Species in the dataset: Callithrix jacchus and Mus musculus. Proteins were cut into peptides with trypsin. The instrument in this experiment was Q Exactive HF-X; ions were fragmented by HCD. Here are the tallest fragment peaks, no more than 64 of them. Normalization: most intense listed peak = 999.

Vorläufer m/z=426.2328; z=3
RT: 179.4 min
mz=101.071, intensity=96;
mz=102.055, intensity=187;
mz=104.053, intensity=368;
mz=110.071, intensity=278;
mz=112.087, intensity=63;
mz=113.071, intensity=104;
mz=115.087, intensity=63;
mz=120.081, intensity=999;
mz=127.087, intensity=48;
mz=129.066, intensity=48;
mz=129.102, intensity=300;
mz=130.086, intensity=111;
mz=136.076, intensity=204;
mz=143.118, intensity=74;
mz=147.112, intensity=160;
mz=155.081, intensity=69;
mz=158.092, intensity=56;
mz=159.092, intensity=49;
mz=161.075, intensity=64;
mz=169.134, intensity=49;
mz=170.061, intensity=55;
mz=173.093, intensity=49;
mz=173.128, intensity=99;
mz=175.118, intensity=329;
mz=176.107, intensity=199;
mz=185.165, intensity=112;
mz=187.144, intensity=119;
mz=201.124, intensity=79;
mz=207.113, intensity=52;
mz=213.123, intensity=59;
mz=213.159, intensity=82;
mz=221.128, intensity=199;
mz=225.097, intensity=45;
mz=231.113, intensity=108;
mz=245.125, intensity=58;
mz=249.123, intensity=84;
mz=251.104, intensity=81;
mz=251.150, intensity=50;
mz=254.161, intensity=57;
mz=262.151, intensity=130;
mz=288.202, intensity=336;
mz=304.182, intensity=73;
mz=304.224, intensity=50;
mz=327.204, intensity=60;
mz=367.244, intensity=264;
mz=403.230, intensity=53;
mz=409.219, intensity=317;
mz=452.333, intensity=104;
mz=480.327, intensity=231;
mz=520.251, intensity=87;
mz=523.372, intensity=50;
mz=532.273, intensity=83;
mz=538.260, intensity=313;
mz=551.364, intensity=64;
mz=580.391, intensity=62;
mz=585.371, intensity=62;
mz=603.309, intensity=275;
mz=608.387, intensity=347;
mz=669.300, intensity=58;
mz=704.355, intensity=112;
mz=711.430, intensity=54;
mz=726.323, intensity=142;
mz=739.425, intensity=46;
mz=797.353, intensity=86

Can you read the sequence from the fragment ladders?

The uncharged mass of the precursor at m/z 426.2328 (3+) is 1275.677 Da.

Stepping through the y ions from the C-terminus, beginning from water plus a proton (19.018):
y1 175.118: +156.100 = R
y2 262.151: +87.033 = S
y3 409.219: +147.068 = F
y4 538.260: +129.041 = E
y5 669.300: +131.040 = M
y6 726.323: +57.023 = G
y7 797.353: +71.030 = A
Last y ion to MH+: 479.33 = residues not identified by this step

From a start of one proton (1.007), the b ions read from the N-terminal end:
b2 254.161: +253.154 = maybe P + R; order not shown
b3 367.244: +113.083 = L/I
b4 480.327: +113.083 = L/I
b5 551.364: +71.037 = A
b6 608.387: +57.023 = G
b7 739.425: +131.038 = M

Combined: [253.154 Da]LLAGMEFSR. These steps give only the mass of each gap. L is written for L/I.

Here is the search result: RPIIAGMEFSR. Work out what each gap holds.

Gap 253.154 -> RP (253.154)
Its calculated mass is 1275.676 Da, and the precursor gives 1275.677.

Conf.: 0.99
Fragment assignments: 175.118 is y1, 262.151 is y2, 409.219 is y3, 538.260 is y4, 669.300 is y5, 726.323 is y6, 797.353 is y7, 254.161 is b2, 367.244 is b3, 480.327 is b4, 551.364 is b5, 608.387 is b6, 739.425 is b7, 158.092 is y1-NH3, 245.125 is y2-NH3, 520.251 is y4-H2O, 452.333 is a4, 523.372 is a5, 580.391 is a6, 711.430 is a7, 101.071 is internal-AG-CO, 129.066 is internal-AG, 102.055 is imm(E), 104.053 is imm(M), 112.087 is imm(R-NH3), 120.081 is imm(F)